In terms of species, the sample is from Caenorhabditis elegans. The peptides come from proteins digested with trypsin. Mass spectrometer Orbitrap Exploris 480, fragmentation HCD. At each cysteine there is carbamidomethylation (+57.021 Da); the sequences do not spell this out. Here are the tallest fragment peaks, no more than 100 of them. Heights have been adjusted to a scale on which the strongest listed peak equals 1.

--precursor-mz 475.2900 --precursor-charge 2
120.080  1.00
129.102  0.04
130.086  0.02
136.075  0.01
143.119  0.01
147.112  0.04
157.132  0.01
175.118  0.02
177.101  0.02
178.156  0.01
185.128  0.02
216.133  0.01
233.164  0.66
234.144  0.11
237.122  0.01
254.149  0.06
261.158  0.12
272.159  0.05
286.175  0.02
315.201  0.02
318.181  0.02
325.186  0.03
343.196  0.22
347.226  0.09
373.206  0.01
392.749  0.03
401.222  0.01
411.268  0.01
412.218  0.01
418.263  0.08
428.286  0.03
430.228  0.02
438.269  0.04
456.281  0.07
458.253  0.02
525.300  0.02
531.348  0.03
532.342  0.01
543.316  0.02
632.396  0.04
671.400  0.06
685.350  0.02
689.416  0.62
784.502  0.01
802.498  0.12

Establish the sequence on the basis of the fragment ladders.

Neutral mass 948.565 Da (precursor m/z 475.2900, 2+).

y ions read from the C-terminal end; the starting point is water plus a proton (19.018):
y1 147.112: +128.094 = K
y2 234.144: +87.032 = S
y3 347.226: +113.082 = L/I
y4 418.263: +71.037 = A
y5 531.348: +113.085 = L/I
y6 632.396: +101.048 = T
y7 689.416: +57.020 = G
y8 802.498: +113.082 = L/I
The last y ion falls 147.07 short of MH+, which corresponds to F

The b ladder begins at 1.007 (a proton) and is read from the N-terminus:
b2 261.158: +260.151 = tentatively F + L/I, order unknown
b3 318.181: +57.023 = G

The peptide in the match is FLGTIAISK, at 948.564 Da by calculation. The steps do not tell L from I, so the letters chosen there are not shown by the ladders.

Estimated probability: 99%
Ions assigned: 120.080 (imm F) | 129.102 (y1-H2O) | 130.086 (y1-NH3) | 147.112 (y1) | 157.132 (int. IA-CO) | 185.128 (int. IA) | 216.133 (y2-H2O) | 233.164 (a2) | 234.144 (y2) | 254.149 (int. LGT-H2O) | 261.158 (b2) | 272.159 (int. LGT) | 286.175 (int. TIA) | 318.181 (b3) | 343.196 (int. GTIA) | 347.226 (y3) | 392.749 (y8-H2O(2+)) | 418.263 (y4) | 531.348 (y5) | 632.396 (y6) | 671.400 (y7-H2O) | 689.416 (y7) | 802.498 (y8)